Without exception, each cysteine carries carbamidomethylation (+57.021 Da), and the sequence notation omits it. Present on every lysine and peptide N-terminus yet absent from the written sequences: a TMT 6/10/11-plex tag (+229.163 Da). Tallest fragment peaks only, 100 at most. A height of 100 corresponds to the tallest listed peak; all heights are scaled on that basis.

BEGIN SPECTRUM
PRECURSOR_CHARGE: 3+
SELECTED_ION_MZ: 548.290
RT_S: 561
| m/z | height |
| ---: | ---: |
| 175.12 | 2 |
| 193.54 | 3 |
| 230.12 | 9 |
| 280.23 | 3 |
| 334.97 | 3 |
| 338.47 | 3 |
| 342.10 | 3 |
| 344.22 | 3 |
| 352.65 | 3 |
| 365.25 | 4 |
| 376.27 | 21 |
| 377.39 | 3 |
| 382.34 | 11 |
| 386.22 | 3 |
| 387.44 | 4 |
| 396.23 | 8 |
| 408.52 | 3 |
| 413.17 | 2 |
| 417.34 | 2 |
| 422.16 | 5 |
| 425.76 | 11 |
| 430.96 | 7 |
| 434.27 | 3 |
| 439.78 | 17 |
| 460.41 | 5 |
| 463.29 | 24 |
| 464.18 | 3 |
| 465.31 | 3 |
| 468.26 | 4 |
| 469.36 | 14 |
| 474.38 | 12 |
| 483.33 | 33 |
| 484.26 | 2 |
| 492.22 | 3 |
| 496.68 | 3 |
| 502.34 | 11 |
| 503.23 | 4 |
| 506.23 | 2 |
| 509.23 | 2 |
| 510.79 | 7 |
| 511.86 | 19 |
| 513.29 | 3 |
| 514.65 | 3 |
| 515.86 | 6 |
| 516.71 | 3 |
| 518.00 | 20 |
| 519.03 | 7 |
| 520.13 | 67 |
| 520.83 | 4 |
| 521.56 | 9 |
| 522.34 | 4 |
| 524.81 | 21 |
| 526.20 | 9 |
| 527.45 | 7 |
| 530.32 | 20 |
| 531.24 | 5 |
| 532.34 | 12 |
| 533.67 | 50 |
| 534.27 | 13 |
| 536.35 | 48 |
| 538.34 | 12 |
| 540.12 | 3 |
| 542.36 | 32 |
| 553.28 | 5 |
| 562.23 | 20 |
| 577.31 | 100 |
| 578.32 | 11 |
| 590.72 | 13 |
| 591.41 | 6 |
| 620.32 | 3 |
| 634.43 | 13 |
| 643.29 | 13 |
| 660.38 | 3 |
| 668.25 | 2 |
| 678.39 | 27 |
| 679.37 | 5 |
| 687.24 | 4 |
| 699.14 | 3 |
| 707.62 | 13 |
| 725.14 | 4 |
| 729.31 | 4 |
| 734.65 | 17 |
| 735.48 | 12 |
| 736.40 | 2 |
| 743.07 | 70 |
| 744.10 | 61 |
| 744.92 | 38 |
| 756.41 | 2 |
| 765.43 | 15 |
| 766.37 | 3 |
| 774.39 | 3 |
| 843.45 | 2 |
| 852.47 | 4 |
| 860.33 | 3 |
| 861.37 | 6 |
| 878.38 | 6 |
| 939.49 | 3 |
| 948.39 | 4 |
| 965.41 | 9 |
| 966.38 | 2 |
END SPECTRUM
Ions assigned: 376.27: y1; 377.39: y1 13C; 386.22: b1; 439.78: b6²⁺; 463.29: y2; 464.18: y2 13C; 474.38: b7-H2O²⁺; 483.33: b7²⁺; 502.34: y3-H2O; 503.23: y3-H2O 13C; 520.13: y3; 524.81: b8-H2O²⁺; 533.67: b8²⁺; 542.36: precursor-H2O³⁺; 562.23: b9²⁺; 577.31: y4; 578.32: y4 13C; 590.72: b10²⁺; 634.43: b11²⁺; 660.38: y5-H2O; 678.39: y5; 679.37: y5 13C; 765.43: y6; 766.37: y6 13C; 774.39: b5-NH3; 852.47: y7; 878.38: b6; 939.49: y8; 965.41: b7; 966.38: b7 13C
First choice: RASCSSSTGGSK
P(correct): 0.99
Other contenders: none
Modifications: only the fixed ones | Formula: C59[13C]8H117N19[15N]2O24S | Matched intensity: 47% | Cleavages seen: 9 of 11 | Protein match: Glycogen [starch] synthase, muscle (Gys1, Q9Z1E4) | Organism: Mus musculus

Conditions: Taxonomy: Mus musculus. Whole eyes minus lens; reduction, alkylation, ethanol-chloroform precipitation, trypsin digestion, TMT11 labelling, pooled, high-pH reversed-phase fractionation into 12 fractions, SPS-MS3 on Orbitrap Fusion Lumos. Enzyme used for proteolysis: trypsin. The instrument in this experiment was Orbitrap Fusion Lumos; ions were fragmented by CID. Low-resolution MS/MS; allow 0.5 m/z on fragment masses.